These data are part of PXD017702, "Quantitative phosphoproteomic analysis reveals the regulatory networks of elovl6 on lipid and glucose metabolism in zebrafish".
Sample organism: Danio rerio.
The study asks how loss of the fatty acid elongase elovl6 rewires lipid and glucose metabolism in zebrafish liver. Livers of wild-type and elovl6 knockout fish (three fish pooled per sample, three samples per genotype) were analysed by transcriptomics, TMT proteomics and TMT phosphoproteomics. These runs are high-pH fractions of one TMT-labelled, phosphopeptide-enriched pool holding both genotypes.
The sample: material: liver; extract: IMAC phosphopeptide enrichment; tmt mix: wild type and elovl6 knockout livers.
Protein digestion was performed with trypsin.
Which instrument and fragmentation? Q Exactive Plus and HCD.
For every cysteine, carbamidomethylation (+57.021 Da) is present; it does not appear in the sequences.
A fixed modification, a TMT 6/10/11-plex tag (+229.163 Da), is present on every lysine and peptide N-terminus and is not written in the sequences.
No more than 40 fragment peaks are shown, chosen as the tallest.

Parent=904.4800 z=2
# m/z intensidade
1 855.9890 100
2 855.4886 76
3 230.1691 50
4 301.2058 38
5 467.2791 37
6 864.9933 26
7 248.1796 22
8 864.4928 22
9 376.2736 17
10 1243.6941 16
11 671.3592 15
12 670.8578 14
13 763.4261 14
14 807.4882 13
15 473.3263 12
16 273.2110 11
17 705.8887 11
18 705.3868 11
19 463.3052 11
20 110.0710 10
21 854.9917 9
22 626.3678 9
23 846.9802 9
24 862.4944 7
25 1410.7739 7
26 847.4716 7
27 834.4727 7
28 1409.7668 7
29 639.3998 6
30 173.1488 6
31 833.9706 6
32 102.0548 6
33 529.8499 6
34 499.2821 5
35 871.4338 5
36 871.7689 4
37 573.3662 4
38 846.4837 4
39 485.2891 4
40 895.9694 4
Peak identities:
immonium H	110.0710
intact tag	230.1691
a_1	273.2110
b_1	301.2058
y_1	376.2736
y_2	463.3052
b_3-H3PO4	467.2791
y_3	626.3678
y_11-H3PO4++	705.3868
y_11-H3PO4++ M+1	705.8887
y_4	763.4261
precursor-H3PO4++	855.4886
precursor-H3PO4++ M+1	855.9890
y_5	862.4944
precursor-NH3++	895.9694
y_9	1243.6941
y_11-H3PO4	1409.7668
y_11-H3PO4 M+1	1410.7739
Call: APS[Phospho]PGNIVHYSK (confidence 99%)
Mods: phosphorylation on S3
Chemical formula: C73[13C]8H129N18[15N]2O24P
Theoretical neutral mass: 1806.9435 Da
Precursor mass error: +1.1 ppm
Explained intensity: 67%
Bonds covered: 7 of 11
Protein match: Protein PRRC2C (prrc2c, A0ACD6B7S9)
Protein positions: 420-431
Taxon: Danio rerio